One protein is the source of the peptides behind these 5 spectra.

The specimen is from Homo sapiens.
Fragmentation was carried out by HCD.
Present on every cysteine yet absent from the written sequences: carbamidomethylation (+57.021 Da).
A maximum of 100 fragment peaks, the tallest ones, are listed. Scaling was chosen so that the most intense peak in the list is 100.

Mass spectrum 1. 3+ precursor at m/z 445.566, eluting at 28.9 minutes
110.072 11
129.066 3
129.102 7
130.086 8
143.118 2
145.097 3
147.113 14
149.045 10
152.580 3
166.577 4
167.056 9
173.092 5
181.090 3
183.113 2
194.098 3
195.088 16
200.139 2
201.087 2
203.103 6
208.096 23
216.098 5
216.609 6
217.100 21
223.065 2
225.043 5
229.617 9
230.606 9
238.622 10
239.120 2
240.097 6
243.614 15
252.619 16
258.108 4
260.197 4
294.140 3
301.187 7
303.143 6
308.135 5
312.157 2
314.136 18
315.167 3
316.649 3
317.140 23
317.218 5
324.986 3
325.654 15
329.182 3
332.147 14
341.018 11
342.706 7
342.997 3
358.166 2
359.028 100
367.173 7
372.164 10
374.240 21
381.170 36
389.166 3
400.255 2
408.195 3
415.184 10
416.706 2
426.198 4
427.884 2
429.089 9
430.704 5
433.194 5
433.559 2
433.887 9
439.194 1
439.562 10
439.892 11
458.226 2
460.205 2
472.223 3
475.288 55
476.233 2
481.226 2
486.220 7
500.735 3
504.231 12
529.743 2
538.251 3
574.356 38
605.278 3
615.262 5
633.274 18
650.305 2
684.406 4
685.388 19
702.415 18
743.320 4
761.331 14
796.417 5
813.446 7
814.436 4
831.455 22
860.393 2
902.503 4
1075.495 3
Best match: HGHTAEQVTGGIK
Assignment confidence: 99%
Peak labels:
y(1)	147.11
y(2)	260.20
y(3)	317.22
y(4)	374.24
y(5)	475.29
y(6)	574.36
y(7)	702.42
y(8)	831.46
y(9)	902.50
b(2)	195.09
b(3)	332.15
b(3)^2+	166.58
b(4)	433.19
b(4)^2+	217.10
b(5)	504.23
b(5)^2+	252.62
b(6)	633.27
b(6)^2+	317.14
b(7)	761.33
b(7)^2+	381.17
b(8)	860.39
b(8)^2+	430.70
b(9)^2+	481.23
b(11)	1075.50
b(11)^2+	538.25
y(1)-18	129.10
y(1)-17	130.09
y(7)-18	684.41
y(7)-17	685.39
y(7)-18^2+	342.71
y(8)-18	813.45
y(8)-17	814.44
b(3)-18	314.14
b(4)-18	415.18
b(4)-18^2+	208.10
b(5)-18	486.22
b(5)-18^2+	243.61
b(6)-18	615.26
b(6)-18^2+	308.14
b(7)-18	743.32
b(7)-18^2+	372.16
b(9)-18^2+	472.22
b(10)-18^2+	500.74
a(5)	476.23
a(6)	605.28
precursor-18^3+	439.56
precursor-17^3+	439.89
internal-TA-28	145.10
internal-TA	173.09
internal-AE	201.09
internal-TGG	216.10
internal-EQ-18	240.10
internal-EQ	258.11
internal-VTGG	315.17
internal-QVT	329.18
internal-GHTA	367.17
internal-HTAE	439.19
internal-EQVT	458.23
immonium H	110.07

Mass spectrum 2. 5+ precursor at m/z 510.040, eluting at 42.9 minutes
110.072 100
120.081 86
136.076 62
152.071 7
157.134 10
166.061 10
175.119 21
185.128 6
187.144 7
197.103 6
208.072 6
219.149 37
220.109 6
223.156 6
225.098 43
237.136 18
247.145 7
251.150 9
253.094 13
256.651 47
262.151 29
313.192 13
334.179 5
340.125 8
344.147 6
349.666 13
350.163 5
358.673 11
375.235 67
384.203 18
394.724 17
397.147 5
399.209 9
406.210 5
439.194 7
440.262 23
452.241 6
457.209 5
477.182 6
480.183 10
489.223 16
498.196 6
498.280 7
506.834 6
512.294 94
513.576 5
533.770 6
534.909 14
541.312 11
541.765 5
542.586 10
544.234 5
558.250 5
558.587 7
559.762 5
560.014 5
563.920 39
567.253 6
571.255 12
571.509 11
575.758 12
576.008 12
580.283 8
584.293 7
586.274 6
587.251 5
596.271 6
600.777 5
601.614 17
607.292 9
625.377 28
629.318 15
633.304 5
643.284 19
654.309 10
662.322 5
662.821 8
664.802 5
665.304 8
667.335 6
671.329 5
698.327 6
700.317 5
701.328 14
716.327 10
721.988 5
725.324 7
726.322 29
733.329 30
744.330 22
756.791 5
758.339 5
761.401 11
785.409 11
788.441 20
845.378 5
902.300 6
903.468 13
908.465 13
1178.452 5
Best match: FVHSDGTISHHDM(ox)YDYLHLSR
Assignment confidence: 90%
Peak labels:
y(1)	175.12
y(2)	262.15
y(3)	375.24
y(4)	512.29
y(4)^2+	256.65
y(5)	625.38
y(5)^2+	313.19
y(6)	788.44
y(6)^2+	394.72
y(7)	903.47
y(7)^2+	452.24
y(8)^2+	533.77
y(9)^2+	607.29
y(10)^2+	664.80
y(11)^2+	733.33
y(11)^3+	489.22
y(12)^3+	534.91
y(13)^2+	845.38
y(13)^3+	563.92
y(14)^3+	601.61
y(16)^3+	654.31
b(2)	247.15
b(3)	384.20
b(6)	643.28
b(7)	744.33
y(11)-64^2+	701.33
b(7)-18	726.32
b(11)-18^2+	600.78
a(2)	219.15
internal-HS-28	197.10
internal-LH-28	223.16
internal-HS	225.10
internal-VH	237.14
internal-LH	251.15
internal-HD	253.09
internal-HSD	340.13
internal-HSDG	397.15
internal-VHSD	439.19
internal-SHHD	477.18
immonium H	110.07
immonium F	120.08
immonium Y	136.08
y(10)^2+ isotope	665.30

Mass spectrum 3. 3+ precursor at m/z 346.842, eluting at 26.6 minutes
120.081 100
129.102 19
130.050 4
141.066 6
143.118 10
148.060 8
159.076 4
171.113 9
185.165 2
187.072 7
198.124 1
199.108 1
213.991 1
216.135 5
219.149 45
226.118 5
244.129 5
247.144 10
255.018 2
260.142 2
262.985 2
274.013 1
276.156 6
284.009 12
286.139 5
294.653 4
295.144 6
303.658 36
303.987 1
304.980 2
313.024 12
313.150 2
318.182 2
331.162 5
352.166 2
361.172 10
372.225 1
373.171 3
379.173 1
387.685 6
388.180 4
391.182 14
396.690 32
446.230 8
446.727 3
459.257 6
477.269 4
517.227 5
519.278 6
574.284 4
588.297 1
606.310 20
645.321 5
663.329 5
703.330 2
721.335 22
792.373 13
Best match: FVADSKDKE
Assignment confidence: 99%
Peak labels:
y(1)	148.06
y(2)	276.16
y(3)	391.18
y(4)	519.28
y(4)^2+	260.14
y(5)	606.31
y(5)^2+	303.66
y(6)	721.34
y(6)^2+	361.17
y(7)	792.37
y(7)^2+	396.69
b(2)	247.14
b(3)	318.18
b(8)^2+	446.23
y(1)-18	130.05
y(3)-18	373.17
y(5)-18	588.30
y(5)-18^2+	294.65
y(5)-17^2+	295.14
y(6)-18	703.33
y(6)-18^2+	352.17
y(7)-18^2+	387.69
y(7)-17^2+	388.18
a(2)	219.15
internal-VA-28	143.12
internal-AD-28	159.08
internal-VA	171.11
internal-AD	187.07
internal-SK-18	198.12
internal-SK	216.14
internal-KD	244.13
internal-VAD	286.14
internal-DSK-18	313.15
internal-DSK	331.16
internal-KDK	372.23
internal-SKDK	459.26
immonium F	120.08

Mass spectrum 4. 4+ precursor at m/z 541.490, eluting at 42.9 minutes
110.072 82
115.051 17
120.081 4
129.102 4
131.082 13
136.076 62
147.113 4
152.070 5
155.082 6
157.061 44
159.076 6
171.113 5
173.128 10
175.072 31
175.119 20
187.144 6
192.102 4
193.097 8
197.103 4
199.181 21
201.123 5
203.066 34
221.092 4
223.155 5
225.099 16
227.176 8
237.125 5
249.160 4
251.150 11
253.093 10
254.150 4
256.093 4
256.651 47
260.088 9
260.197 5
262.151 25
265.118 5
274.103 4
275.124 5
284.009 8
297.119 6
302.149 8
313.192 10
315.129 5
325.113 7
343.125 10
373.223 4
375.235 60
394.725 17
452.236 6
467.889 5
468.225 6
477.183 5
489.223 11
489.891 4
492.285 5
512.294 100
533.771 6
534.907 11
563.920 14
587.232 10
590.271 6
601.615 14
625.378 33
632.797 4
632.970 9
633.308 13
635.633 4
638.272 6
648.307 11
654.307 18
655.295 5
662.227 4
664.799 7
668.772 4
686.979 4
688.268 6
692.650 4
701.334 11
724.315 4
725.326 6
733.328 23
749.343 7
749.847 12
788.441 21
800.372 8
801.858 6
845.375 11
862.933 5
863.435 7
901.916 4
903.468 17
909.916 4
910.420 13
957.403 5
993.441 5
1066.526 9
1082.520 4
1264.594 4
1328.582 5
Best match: SDGTISHHDM(ox)YDYLHLSR
Assignment confidence: 90%
Peak labels:
y(1)	175.12
y(2)	262.15
y(3)	375.24
y(4)	512.29
y(4)^2+	256.65
y(5)	625.38
y(5)^2+	313.19
y(6)	788.44
y(6)^2+	394.73
y(7)	903.47
y(7)^2+	452.24
y(8)	1066.53
y(8)^2+	533.77
y(10)^2+	664.80
y(11)^2+	733.33
y(11)^3+	489.22
y(12)^2+	801.86
y(12)^3+	534.91
y(13)^2+	845.38
y(13)^3+	563.92
y(14)^2+	901.92
y(14)^3+	601.62
y(16)^3+	654.31
y(17)^3+	692.65
b(2)	203.07
b(3)	260.09
b(12)^2+	688.27
y(10)-64	1264.59
y(10)-64^2+	632.80
y(11)-64^2+	701.33
b(4)-18	343.13
a(2)	175.07
internal-GT-28	131.08
internal-GT	159.08
internal-IS-28	173.13
internal-SH-28	197.10
internal-IS	201.12
internal-LH-28	223.16
internal-SH	225.10
internal-LH	251.15
internal-HD	253.09
internal-DGT-18	256.09
internal-DGT	274.10
internal-HH	275.12
internal-SHHD	477.18
immonium H	110.07
immonium Y	136.08

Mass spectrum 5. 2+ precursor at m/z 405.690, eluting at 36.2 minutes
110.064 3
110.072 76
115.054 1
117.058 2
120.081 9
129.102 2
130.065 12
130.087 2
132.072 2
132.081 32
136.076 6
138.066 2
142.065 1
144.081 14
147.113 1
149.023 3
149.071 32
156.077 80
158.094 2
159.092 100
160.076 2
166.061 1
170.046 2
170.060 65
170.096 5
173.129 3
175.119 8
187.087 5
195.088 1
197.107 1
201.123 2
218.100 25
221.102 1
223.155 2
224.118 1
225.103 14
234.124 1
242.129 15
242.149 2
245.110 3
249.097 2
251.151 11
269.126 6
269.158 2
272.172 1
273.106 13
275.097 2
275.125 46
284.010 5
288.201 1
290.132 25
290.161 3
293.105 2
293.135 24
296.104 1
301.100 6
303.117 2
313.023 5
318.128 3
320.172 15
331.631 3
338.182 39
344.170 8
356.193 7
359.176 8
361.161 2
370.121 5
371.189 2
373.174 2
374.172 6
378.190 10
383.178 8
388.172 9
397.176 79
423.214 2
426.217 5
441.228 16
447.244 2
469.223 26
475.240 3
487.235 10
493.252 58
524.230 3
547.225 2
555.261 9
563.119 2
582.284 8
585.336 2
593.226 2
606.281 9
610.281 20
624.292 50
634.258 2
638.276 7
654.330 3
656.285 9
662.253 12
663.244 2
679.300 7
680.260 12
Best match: WMSLHH
Assignment confidence: 85%
Next best: something else, probability 15%
Peak labels:
y(1)	156.08
y(2)	293.14
y(4)	493.25
y(5)	624.29
b(2)	318.13
y(1)-18	138.07
y(2)-18	275.13
y(4)-18	475.24
y(5)-18	606.28
a(2)	290.13
precursor-17^2+	397.18
internal-SL-28	173.13
internal-SL	201.12
internal-LH-28	223.16
internal-LH	251.15
internal-SLH-18	320.17
internal-SLH	338.18
internal-MSLH	469.22
immonium H	110.07
immonium W	159.09

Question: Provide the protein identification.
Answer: Platelet-activating factor acetylhydrolase IB subunit alpha1 (PAFAH1B3, Q15102).

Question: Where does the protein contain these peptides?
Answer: WMSLHH (23-28), FVADSKDKE (30-38), HGHTAEQVTGGIK (106-118), FVHSDGTISHHDMYDYLHLSR (178-198), SDGTISHHDMYDYLHLSR (181-198).

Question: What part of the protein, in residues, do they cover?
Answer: 21% (49 of 231 residues).